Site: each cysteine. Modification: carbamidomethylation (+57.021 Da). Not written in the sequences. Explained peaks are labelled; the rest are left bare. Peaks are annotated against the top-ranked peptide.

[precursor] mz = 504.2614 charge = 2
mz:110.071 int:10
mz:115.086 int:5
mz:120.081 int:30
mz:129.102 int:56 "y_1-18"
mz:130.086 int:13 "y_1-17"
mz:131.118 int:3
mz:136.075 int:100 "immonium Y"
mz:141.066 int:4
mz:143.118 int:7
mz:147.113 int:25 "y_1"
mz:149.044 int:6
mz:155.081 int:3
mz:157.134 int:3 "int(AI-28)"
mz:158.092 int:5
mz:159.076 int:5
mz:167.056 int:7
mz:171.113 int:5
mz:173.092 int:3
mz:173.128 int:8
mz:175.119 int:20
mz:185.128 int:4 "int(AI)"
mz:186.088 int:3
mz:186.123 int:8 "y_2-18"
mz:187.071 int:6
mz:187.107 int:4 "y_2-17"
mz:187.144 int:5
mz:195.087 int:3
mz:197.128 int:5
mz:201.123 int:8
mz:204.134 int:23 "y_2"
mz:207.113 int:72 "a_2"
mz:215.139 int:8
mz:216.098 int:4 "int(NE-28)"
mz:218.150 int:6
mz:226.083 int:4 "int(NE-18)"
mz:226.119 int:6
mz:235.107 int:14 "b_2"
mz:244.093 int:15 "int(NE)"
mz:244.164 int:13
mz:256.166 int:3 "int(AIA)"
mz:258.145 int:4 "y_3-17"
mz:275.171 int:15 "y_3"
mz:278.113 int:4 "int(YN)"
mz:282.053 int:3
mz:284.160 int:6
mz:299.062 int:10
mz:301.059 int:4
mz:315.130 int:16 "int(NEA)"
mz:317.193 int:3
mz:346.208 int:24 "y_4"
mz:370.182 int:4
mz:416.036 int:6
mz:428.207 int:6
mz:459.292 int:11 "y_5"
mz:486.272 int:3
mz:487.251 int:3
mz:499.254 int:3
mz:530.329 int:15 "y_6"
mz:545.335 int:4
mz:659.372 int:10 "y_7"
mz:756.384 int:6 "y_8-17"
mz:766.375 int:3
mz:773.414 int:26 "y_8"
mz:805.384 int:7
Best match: AYNEAIAAGK
Probability: 99%
Explained intensity: 66%; Neutral mass: 1006.508 Da

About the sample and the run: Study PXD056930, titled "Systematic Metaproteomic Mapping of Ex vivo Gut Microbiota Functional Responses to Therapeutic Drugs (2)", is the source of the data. Experimental condition: organism: human gut metagenome; material: feces (ex vivo cultured gut microbiota). Digestion protease: trypsin. The spectra come from Orbitrap Exploris 480, and fragmentation was by HCD.